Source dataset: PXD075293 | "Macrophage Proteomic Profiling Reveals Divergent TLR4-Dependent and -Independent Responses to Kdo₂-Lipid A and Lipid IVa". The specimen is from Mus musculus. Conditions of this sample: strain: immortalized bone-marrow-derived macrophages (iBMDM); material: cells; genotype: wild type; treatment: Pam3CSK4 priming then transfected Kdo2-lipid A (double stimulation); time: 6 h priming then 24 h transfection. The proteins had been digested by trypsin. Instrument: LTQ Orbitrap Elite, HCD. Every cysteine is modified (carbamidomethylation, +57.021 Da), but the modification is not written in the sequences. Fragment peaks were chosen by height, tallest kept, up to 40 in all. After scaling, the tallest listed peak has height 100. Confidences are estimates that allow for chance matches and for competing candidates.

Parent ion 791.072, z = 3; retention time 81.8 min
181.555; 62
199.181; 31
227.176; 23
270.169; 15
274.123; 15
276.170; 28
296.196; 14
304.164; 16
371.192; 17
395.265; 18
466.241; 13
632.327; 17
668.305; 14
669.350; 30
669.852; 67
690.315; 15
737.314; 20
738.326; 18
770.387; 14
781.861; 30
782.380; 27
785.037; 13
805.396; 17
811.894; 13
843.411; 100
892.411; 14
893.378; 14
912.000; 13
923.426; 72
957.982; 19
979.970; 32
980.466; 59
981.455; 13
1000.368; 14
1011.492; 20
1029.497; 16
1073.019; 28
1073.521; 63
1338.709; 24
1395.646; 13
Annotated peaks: 843.411 [y15^2], 923.426 [y16^2], 979.970 [y17^2], 1029.497 [y18^2], 1073.019 [y19^2], 227.176 [b2], 296.196 [b3-H2O], 395.265 [b4-H2O], 199.181 [a2], 980.466 [y17^2 M+1], 1073.521 [y19^2 M+1]
Sequence: LLSVLCPEESM(+15.99)IHSSAQIVNK
Confidence in the match: probable, 90%
PTMs: oxidation on M11
Explained intensity: 43%
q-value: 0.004
From protein: Translation initiation factor eIF2B subunit gamma (Eif2b3, B1AUN2)
Observed mass: 2370.194 Da